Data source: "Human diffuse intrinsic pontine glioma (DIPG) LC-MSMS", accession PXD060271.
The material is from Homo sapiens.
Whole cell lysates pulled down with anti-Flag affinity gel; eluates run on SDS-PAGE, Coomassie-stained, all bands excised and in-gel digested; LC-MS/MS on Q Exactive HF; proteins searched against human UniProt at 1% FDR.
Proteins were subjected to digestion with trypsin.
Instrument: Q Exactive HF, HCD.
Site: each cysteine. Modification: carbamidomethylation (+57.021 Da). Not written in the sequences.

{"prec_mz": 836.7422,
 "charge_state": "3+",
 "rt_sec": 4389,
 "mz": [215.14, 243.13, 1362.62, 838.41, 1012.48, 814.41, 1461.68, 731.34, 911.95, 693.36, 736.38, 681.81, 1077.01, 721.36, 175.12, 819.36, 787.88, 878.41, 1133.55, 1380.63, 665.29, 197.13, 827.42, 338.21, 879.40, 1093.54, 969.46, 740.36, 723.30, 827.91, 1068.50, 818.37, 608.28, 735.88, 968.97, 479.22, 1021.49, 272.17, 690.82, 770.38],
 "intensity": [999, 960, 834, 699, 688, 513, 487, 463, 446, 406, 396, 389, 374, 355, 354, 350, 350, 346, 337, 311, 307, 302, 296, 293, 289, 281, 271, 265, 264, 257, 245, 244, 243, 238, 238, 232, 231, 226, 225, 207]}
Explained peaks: no assignments
Sequence: no reliable match
Precursor neutral mass: 2507.205 Da